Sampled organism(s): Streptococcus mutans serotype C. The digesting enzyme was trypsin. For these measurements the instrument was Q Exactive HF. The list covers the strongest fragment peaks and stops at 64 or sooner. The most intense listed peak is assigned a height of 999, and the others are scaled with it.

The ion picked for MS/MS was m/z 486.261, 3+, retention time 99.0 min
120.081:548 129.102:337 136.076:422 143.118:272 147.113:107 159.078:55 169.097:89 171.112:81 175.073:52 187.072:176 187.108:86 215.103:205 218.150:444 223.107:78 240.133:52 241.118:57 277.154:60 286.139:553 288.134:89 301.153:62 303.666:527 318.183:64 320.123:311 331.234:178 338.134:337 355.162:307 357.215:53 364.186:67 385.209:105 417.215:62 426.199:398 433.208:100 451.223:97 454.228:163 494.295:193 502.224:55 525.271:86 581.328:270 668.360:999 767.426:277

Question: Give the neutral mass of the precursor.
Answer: By the relation M = (m/z − 1.00728) × 3, M is 1455.761 Da.

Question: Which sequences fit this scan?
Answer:
  VDAVFSAVSSYLAK (99%)

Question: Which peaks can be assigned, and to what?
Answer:
120.081	imm F
129.102	y1-18
136.076	imm Y
143.118	internal-AV-28
147.113	y1
159.078	internal-SA
171.112	internal-AV
175.073	internal-SS
187.072	internal-DA
187.108	a2
215.103	b2
218.150	y2
277.154	internal-YL
286.139	b3
318.183	internal-AVF
320.123	internal-SSY-18
331.234	y3
338.134	internal-SSY
357.215	a4
364.186	internal-SYL
385.209	b4
433.208	internal-DAVF
494.295	y4
581.328	y5
668.360	y6
767.426	y7

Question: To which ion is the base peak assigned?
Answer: The ion y6 gives the peak at m/z 668.360; it corresponds to the last 6 residues (SSYLAK), charge 1+.

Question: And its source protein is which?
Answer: DNA-binding protein HU (hup, Q9XB21), residues 26 to 39.

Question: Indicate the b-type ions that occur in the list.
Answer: b2, b3 and b4.

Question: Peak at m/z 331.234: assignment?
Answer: Peak at m/z 331.234, assigned y3: the last 3 residues (LAK), charge 1+.